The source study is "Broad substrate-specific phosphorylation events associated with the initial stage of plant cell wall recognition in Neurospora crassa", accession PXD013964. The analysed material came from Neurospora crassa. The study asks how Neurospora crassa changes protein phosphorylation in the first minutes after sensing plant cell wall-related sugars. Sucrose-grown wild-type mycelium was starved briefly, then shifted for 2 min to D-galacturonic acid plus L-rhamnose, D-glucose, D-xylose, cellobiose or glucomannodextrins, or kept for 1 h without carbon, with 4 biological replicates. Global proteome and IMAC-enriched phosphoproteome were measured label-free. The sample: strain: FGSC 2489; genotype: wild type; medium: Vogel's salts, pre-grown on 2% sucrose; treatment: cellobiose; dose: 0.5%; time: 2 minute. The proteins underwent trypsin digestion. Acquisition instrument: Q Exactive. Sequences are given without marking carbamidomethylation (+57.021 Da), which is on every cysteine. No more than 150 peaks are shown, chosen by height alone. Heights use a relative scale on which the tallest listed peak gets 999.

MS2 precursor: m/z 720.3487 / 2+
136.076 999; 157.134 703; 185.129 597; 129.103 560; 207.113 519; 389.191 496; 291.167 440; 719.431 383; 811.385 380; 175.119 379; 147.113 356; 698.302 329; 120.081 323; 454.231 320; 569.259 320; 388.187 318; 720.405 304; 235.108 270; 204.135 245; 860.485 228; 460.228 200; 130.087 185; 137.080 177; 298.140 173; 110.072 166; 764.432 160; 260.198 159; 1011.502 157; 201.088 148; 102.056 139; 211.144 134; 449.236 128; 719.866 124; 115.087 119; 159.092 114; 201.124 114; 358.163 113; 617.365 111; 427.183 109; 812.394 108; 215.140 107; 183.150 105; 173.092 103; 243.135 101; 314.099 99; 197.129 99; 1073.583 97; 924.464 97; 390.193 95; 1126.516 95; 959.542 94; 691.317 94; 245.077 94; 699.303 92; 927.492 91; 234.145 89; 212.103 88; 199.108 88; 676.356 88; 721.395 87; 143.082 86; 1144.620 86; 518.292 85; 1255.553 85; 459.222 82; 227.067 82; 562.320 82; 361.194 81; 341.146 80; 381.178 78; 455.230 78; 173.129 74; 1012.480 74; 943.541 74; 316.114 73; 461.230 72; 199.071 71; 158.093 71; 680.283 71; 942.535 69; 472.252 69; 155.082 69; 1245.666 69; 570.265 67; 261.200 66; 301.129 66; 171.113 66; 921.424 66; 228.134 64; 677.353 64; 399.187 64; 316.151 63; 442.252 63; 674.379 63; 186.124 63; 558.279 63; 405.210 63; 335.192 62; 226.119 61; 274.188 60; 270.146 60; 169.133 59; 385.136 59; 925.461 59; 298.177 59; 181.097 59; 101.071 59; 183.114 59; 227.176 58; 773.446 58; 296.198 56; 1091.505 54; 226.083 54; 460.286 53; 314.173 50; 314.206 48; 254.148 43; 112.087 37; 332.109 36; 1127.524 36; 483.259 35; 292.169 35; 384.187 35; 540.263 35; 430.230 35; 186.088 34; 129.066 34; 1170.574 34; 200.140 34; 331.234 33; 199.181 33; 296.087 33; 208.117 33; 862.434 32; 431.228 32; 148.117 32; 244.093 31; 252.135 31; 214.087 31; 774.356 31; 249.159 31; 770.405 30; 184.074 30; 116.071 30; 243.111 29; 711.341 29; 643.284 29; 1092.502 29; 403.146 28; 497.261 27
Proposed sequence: LAEDSLLEDYSGK
Match probability: 99%
Other contenders: none
Mods: none; Chemical formula: C62H98N14O25; Error: +0.1 ppm; Bonds covered: 11 of 12; Order not shown by the fragments: L1-A2
Labelled peaks:
147.113	y(1)
204.135	y(2)
291.167	y(3)
454.231	y(4)
569.259	y(5)
698.302	y(6)
811.385	y(7)
924.464	y(8)
1011.502	y(9)
185.129	b(2)
314.173	b(3)
129.103	y(1)-18
130.087	y(1)-17
186.124	y(2)-18
157.134	a(2)
711.341	prec-18^2
296.198	internal SLL-18
298.140	internal DSL-18
314.099	internal EDS-18
314.206	internal SLL
316.114	internal AED
316.151	internal DSL
332.109	internal EDS
358.163	internal LED
403.146	internal AEDS
102.056	immonium E
136.076	immonium Y
137.080	immonium Y M+1
148.117	y(1) M+1
292.169	y(3) M+1
455.230	y(4) M+1
570.265	y(5) M+1
699.303	y(6) M+1
812.394	y(7) M+1
925.461	y(8) M+1